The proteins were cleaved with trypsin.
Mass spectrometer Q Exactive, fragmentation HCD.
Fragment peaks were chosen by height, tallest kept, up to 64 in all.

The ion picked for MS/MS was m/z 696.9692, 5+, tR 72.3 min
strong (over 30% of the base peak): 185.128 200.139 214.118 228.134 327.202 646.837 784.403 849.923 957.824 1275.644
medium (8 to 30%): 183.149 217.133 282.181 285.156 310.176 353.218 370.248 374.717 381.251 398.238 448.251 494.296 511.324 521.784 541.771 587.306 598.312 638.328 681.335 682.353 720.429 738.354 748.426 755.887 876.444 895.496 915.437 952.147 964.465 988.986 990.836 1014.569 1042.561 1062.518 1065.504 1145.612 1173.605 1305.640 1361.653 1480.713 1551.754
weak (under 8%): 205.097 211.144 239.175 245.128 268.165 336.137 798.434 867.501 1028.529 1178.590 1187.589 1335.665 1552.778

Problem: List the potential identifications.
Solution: LAVNLVPFPRLHFFMMGFAPLTSRGSQQYR (confidence 99%)

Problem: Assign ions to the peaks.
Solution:
m/z 957.824: y24^3+
m/z 214.118: internal VN
m/z 646.837: y11^2+
m/z 327.202: internal VNL
m/z 185.128: b2
m/z 784.403: y14^2+
m/z 200.139: internal NL-CO
m/z 849.923: y15^2+
m/z 228.134: internal NL
m/z 1275.644: y11-NH3
m/z 285.156: internal AVN
m/z 748.426: internal PFPRLH
m/z 398.238: b4
m/z 915.437: y16^2+
m/z 1065.504: y9-NH3
m/z 682.353: y12^2+
m/z 598.312: y10^2+
m/z 876.444: y22^3+
m/z 217.133: internal PF-CO
m/z 738.354: y6
m/z 681.335: y5
m/z 183.149: internal PL-CO
m/z 755.887: y13^2+
m/z 541.771: y9^2+
m/z 511.324: b5
m/z 638.328: y11-NH3^2+
m/z 988.986: y17^2+
m/z 370.248: a4
m/z 964.465: y8-NH3
m/z 990.836: y25^3+
m/z 282.181: internal APL
m/z 1062.518: y18^2+
m/z 494.296: b5-NH3
m/z 1305.640: y22-NH3^2+
m/z 205.097: internal GF
m/z 245.128: internal PF
m/z 1187.589: y20^2+
m/z 1028.529: y26^3+
m/z 211.144: internal PL
m/z 1178.590: y10-NH3
m/z 336.137: internal MGF

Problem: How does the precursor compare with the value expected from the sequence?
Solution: The computed m/z is 696.9695; the error is therefore -0.4 ppm.

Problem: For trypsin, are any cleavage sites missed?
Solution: 2 found, after R10 and R24.